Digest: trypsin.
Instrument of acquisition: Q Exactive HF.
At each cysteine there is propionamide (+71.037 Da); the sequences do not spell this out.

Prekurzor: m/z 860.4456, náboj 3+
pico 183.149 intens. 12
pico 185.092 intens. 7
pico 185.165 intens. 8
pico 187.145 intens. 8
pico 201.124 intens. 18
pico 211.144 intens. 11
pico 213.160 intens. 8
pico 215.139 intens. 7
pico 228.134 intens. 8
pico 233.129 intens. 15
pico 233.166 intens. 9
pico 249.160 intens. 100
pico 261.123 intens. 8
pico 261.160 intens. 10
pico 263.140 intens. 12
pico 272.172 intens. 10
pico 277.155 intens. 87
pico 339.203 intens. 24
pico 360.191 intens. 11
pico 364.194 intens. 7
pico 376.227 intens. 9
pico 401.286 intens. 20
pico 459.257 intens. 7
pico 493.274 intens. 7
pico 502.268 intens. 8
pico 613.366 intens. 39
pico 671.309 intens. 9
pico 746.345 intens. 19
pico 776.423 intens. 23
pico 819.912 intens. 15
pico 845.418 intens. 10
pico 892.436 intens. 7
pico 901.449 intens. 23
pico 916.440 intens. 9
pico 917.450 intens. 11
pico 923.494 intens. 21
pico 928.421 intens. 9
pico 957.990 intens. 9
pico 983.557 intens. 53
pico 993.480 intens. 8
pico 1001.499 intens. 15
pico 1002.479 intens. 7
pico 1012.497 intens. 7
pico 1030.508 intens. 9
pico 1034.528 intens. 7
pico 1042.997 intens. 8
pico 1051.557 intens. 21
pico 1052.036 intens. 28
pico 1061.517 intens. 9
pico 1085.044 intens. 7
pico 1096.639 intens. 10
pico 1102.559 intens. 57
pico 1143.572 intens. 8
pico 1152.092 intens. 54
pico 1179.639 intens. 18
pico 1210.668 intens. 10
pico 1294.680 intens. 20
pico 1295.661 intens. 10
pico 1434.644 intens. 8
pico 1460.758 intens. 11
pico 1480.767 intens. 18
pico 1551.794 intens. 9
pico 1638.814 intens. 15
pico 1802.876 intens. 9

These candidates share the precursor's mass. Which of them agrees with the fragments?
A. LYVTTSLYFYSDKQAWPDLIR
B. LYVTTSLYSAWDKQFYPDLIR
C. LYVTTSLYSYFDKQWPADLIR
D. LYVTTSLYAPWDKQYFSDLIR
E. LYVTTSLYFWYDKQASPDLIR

B
Matching b and y ions: 12 for A, 19 for B, 12 for C, 12 for D and 12 for E.

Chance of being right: 0.99
Peak identities:
m/z 201.124: VT internal
m/z 233.129: YP-28 internal
m/z 249.160: a2
m/z 261.123: YP internal
m/z 263.140: YV internal
m/z 277.155: b2
m/z 376.227: b3
m/z 401.286: y3
m/z 459.257: b4-18
m/z 613.366: y5
m/z 776.423: y6
m/z 819.912: y13(2+)
m/z 892.436: y14-18(2+)
m/z 901.449: y14(2+)
m/z 923.494: y7
m/z 957.990: y15(2+)
m/z 1001.499: y16(2+)
m/z 1034.528: y8-17
m/z 1051.557: y8
m/z 1052.036: y17(2+)
m/z 1102.559: y18(2+)
m/z 1143.572: y19-17(2+)
m/z 1152.092: y19(2+)
m/z 1179.639: y9
m/z 1294.680: y10
m/z 1480.767: y11
m/z 1551.794: y12
m/z 1638.814: y13